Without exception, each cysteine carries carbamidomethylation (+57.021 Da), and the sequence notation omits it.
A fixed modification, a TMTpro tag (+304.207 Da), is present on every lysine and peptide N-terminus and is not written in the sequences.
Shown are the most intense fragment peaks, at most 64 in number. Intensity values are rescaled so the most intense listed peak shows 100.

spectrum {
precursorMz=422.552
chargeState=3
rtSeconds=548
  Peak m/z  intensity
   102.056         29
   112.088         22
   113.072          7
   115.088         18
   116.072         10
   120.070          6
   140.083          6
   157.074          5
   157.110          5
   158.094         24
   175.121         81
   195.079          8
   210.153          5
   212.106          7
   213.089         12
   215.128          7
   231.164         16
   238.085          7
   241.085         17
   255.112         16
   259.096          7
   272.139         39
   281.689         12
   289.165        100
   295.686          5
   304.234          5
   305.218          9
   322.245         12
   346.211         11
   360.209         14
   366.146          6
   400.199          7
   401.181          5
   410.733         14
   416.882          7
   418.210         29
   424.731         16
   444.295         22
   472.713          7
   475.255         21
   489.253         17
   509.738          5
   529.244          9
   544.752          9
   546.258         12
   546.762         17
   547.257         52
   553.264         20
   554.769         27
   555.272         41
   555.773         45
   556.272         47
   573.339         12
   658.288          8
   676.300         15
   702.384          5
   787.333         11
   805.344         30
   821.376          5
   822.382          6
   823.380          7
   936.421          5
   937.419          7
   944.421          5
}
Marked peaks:
mz,ion
102.056,Imm-E
112.088,Imm-R-NH3
157.110,y1-H2O
158.094,y1-NH3
175.121,y1
231.164,b1^2
241.085,internal EE-H2O
259.096,internal EE
272.139,y2-NH3
289.165,y2
295.686,b2^2
305.218,whole tag
360.209,b3^2
400.199,y3-H2O
401.181,y3-NH3
416.882,precursor-NH3^3
418.210,y3
424.731,b4^2
489.253,b5^2
529.244,y4-H2O
547.257,y4
573.339,b2-NH3
658.288,y5-H2O
676.300,y5
702.384,b3-NH3
787.333,y6-H2O
805.344,y6
Top candidate: REEEENR (99%)
Molecular formula: C44[13C]7H85N15[15N]2O20 | Matched intensity: 55% | Cleavages seen: 6 of 6 | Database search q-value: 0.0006 | Order taken from the database: none

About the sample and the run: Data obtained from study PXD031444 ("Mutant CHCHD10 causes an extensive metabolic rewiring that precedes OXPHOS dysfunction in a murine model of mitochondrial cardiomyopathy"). The sample originates from Mus musculus. The enzyme used for digestion was trypsin. The mass spectrometer used was Orbitrap Fusion Lumos, with HCD as the fragmentation method.